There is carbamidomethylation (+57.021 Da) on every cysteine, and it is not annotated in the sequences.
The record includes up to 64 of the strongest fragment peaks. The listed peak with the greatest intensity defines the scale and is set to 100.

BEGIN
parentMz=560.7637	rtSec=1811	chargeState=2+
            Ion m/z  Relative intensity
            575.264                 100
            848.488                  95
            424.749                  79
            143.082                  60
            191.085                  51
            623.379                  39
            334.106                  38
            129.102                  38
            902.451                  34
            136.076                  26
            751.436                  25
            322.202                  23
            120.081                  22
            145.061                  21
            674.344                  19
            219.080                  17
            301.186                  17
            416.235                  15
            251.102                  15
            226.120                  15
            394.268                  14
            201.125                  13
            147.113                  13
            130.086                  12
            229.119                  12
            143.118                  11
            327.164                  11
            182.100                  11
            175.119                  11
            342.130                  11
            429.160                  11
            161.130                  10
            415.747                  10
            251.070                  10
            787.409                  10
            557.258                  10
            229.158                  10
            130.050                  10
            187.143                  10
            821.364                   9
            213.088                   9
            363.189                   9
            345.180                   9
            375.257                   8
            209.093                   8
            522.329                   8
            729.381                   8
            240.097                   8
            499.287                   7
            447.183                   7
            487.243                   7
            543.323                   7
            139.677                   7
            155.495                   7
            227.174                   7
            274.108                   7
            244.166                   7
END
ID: SMDLVPDESK
Confidence in the match: firm
Modified residues: none
Calculated mass: 1119.5118 Da
Error: +0.9 ppm
Matched intensity: 35%
Backbone bonds with an ion: 6 of 9
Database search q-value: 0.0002
Identified fragments:
147.113 → y(1)
363.189 → y(3)
575.264 → y(5)
674.344 → y(6)
787.409 → y(7)
902.451 → y(8)
219.080 → b(2)
334.106 → b(3)
447.183 → b(4)
129.102 → y(1)-H2O
130.086 → y(1)-NH3
345.180 → y(3)-H2O
557.258 → y(5)-H2O
191.085 → a(2)
342.130 → internal-PDE
429.160 → internal-PDES

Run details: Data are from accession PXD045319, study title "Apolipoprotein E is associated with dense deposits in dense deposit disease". Material from Homo sapiens was analysed. Sample conditions: material: laser-microdissected glomeruli (FFPE kidney biopsy). The sample was digested using trypsin.